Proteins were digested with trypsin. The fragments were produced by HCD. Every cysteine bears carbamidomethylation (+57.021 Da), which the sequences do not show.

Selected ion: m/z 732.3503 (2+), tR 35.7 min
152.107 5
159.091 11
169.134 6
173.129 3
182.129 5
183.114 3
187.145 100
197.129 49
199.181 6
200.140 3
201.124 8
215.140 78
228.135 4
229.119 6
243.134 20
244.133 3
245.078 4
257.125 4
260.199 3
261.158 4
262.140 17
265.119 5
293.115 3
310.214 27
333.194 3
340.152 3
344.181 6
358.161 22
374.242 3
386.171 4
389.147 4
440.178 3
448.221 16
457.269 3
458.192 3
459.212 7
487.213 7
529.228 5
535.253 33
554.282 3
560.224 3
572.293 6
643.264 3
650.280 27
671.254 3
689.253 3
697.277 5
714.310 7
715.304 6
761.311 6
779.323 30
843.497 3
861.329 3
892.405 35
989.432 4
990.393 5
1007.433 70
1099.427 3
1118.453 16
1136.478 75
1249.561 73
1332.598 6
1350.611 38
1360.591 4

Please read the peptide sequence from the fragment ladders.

Since the precursor at m/z 732.3503 has charge 2+, its neutral mass is 1462.686 Da.

y ladder as read from the C-terminus, with water plus a proton (19.018) as the base:
y2 262.140: +243.122 = possibly D + K, or R + S
y3 448.221: +186.081 = W
y4 535.253: +87.032 = S
y5 650.280: +115.027 = D
y6 779.323: +129.043 = E
y7 892.405: +113.082 = L/I
y8 1007.433: +115.028 = D
y9 1136.478: +129.045 = E
y10 1249.561: +113.083 = L/I
y11 1350.611: +101.050 = T
The last y ion falls 113.08 short of MH+, which corresponds to L/I

The b series goes from the N-terminus, and its starting value is a proton (1.007):
b2 215.140: +214.133 = possibly L/I + T
b4 457.269: +242.129 = possibly E + L/I, or K + N
b5 572.293: +115.024 = D

These singly charged ions give only part of the sequence: LTLEDLEDSW[243.122 Da]. Leu and Ile weigh the same, so both are written L.

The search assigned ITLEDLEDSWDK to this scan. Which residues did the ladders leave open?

DK weighs 243.122, for the gap of 243.122.
Calculated mass 1462.683 Da; observed 1462.686 Da.

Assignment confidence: 0.99
Fragment assignments:
  159.091 W immonium
  187.145 a2
  197.129 b2-H2O
  201.124 int. DL-CO
  215.140 b2
  229.119 int. DL
  243.134 int. LE
  244.133 y2-H2O
  245.078 int. ED
  262.140 y2
  310.214 b3-H2O
  340.152 int. LED-H2O
  344.181 int. TLE
  358.161 int. LED
  389.147 int. DSW
  448.221 y3
  457.269 b4
  459.212 int. TLED
  535.253 y4
  554.282 b5-H2O
  560.224 y9-NH3++
  572.293 b5
  650.280 y5
  761.311 y6-H2O
  779.323 y6
  892.405 y7
  989.432 y8-H2O
  1007.433 y8
  1136.478 y9
  1249.561 y10
  1332.598 y11-H2O
  1350.611 y11